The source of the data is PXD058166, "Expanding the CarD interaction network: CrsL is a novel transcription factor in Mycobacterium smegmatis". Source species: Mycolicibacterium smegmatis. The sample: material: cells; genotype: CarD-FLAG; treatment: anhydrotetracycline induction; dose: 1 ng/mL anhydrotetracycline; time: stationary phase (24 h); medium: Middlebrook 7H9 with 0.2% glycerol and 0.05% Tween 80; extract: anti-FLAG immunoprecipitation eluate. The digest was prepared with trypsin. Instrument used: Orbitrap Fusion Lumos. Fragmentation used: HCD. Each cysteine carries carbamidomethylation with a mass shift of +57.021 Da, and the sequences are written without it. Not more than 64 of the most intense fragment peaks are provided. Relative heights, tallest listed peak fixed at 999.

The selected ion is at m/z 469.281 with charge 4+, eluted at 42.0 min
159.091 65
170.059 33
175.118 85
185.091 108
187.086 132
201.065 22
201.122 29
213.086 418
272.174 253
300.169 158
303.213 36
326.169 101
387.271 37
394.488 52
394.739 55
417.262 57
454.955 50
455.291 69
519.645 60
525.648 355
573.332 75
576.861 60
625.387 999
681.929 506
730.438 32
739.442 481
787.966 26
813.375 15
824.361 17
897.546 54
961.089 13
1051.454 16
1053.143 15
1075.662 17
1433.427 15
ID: LWPDLPVRPVKGEVLR
Confidence: near certain, 99%
Calculated mass: 1873.0938 Da; Cleavages seen: 9 of 15; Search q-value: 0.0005; Source protein: glycine oxidase (thiO, I7F6N2); Protein positions: 198-213; Residues whose order the peaks leave open: L1-W2, V7-R8, P9-K11, G12-E13, V14-L15
Peaks accounted for: imm W at 159.09, y1 at 175.12, PD-CO internal at 185.09, PD internal at 213.09, a2 at 272.17, b2 at 300.17, PDL internal at 326.17, y3 at 387.27, y14^4 at 394.49, y14^4 isotope at 394.74, y11^3 at 417.26, y12^3 at 454.96, y12^3 isotope at 455.29, y14^3 at 525.65, y5 at 573.33, y10^2 at 576.86, y11^2 at 625.39, y12^2 at 681.93, y13-H2O^2 at 730.44, y13^2 at 739.44, y14^2 at 787.97, y8 at 897.55